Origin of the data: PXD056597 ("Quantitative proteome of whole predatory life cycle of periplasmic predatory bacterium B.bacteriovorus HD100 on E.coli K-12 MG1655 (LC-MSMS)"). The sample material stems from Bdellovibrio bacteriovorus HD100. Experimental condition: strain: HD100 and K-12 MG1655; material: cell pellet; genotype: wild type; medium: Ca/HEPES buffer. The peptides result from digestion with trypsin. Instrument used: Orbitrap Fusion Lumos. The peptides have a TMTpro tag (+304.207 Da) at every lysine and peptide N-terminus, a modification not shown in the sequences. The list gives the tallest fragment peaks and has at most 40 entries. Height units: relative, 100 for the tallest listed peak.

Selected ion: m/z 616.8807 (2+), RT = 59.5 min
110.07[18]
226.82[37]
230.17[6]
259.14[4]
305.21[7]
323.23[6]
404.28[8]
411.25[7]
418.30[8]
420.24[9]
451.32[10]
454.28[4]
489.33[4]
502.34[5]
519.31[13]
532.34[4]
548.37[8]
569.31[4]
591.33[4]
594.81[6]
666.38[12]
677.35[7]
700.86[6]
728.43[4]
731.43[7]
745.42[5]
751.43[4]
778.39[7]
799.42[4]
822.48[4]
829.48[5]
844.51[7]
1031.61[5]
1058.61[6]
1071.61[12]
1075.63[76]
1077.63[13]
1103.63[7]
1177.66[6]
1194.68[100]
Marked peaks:
* 502.34 = y4
* 728.43 = y6 +PE
* 829.48 = y7 +T
* 404.28 = b1 +V
* 731.43 = b4 +TPE
* 844.51 = b5 +L
* 259.14 = y2-NH3
* 305.21 = whole tag
Candidate sequences:
#1 VTPELITR - 0.90
PTMs: only the fixed ones
Molecular formula: C49[13C]7H98N12[15N]2O16
Precursor mass error: +0.6 ppm
Intensity explained: 10%
Bond coverage: 4 of 7
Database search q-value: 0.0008
Protein match: Pullulanase (amyX, Q6MNL9)
Residues: 761-768
Observed mass: 1231.747 Da
Residues whose order the peaks leave open: P3-E4, I6-R8